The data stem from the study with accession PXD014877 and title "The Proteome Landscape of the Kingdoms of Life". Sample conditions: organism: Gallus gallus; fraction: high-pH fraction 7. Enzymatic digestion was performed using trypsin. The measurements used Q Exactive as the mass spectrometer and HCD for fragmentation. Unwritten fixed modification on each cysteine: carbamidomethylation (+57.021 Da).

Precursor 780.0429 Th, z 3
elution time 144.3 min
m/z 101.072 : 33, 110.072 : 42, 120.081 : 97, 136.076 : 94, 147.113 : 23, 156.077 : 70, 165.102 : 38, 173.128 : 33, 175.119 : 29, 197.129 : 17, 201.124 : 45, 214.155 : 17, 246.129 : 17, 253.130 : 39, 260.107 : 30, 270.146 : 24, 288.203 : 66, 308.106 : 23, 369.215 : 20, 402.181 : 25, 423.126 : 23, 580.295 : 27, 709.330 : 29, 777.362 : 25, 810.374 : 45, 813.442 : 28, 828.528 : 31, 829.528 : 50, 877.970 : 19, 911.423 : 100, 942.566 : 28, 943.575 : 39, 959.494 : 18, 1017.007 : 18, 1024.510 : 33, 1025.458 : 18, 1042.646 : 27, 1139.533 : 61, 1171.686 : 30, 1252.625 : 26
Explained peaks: y1+ at 175.119 | y5+ at 709.330 | y6+ at 810.374 | y7+ at 911.423 | y8+ at 1024.510 | y9+ at 1139.533 | y10+ at 1252.625 | b2+ at 260.107 | b7-H2O+ at 777.362 | Q immonium at 101.072 | Y immonium at 136.076
What it could be:
1. VCYTLTGYQIDITTENQYR (prob. 0.90)
Modified residues: only the fixed ones; Calculated mass: 2337.0947 Da; Precursor error: +5.2 ppm; Cleavages seen: 8 of 18; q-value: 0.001; Protein: Mitotic spindle assembly checkpoint protein MAD1 (MAD1L1, A0A8V0ZC99); Residues: 654-672; Organism: Gallus gallus; Measured neutral mass: 2337.107 Da; Order not fixed by the main ion series: V1-C2, Y3-Q9, E15-Y18